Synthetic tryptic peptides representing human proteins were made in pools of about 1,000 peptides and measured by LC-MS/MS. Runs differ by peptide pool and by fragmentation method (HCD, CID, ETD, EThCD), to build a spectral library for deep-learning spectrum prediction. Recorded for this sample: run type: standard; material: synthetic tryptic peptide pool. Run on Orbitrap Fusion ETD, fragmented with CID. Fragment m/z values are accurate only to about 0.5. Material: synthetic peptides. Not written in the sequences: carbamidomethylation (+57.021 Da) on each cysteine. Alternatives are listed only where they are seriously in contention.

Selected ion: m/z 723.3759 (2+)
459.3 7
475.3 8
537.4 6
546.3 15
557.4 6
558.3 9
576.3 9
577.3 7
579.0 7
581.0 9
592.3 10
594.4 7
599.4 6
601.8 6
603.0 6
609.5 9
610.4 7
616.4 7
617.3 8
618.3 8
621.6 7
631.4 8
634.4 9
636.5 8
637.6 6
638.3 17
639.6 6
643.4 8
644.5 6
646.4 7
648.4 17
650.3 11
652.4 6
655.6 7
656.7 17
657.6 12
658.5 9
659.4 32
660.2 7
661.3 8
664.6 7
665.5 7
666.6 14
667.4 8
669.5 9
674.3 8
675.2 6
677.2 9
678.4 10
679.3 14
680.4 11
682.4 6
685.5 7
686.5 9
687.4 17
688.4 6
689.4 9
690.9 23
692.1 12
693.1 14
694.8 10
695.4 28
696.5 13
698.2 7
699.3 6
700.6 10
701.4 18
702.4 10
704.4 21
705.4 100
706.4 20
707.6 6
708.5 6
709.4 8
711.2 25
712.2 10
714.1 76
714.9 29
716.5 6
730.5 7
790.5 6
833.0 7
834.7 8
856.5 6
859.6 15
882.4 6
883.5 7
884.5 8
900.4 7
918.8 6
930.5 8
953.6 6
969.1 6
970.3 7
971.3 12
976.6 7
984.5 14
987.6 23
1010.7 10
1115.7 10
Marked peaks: {"459.3": "b5", "475.3": "y5", "546.3": "y6", "558.3": "y13^2+", "638.3": "y14^2+", "659.4": "y7", "714.1": "p-H2O^2+", "730.5": "y8", "859.6": "y9", "882.4": "b10-H2O", "900.4": "b10", "930.5": "y10", "971.3": "b11", "987.6": "y11", "1115.7": "y13"}
Ranked matches:
1. GLCGAGAEALAGALSK | secure
Modifications: only the fixed ones
Monoisotopic mass: 1444.7344 Da
Precursor mass error: +2.0 ppm
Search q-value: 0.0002
Observed mass: 1444.737 Da
Residues the ladder does not order: G1-L2, G4-A5, G12-K16